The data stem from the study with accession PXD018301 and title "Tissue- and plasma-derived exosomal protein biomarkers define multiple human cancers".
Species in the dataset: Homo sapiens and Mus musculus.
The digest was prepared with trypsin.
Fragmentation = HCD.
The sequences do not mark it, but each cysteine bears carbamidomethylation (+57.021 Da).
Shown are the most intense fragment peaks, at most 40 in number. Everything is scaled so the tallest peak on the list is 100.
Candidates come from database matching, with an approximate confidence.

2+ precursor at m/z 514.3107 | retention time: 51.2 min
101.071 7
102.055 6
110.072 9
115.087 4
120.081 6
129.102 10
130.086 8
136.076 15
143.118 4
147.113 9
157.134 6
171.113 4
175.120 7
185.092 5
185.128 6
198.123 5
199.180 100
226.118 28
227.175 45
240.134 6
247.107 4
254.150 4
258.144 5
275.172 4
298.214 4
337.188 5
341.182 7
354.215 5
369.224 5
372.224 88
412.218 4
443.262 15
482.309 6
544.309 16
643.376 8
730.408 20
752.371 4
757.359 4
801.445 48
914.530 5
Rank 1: LLASVTAPQK
Match confidence: 99%
Other contenders: none in contention
Mods: none
Calculated mass: 1026.6073 Da
Precursor error: -0.5 ppm
Protein: Pigment epithelium-derived factor (SERPINF1, Q95121)
Protein's organism: Bos taurus
Measured neutral mass: 1026.607 Da
Termini: one end was not made by the enzyme
Fragment ions: {"101.07": "immonium Q", "129.10": "y1-H2O", "130.09": "y1-NH3", "147.11": "y1", "157.13": "int LA-CO", "185.13": "int LA", "198.12": "int PQ-CO", "199.18": "a2", "226.12": "int PQ", "227.18": "b2", "258.14": "y2-NH3", "275.17": "y2", "298.21": "b3", "354.22": "y3-H2O", "372.22": "y3", "443.26": "y4", "544.31": "y5", "643.38": "y6", "730.41": "y7", "801.45": "y8", "914.53": "y9"}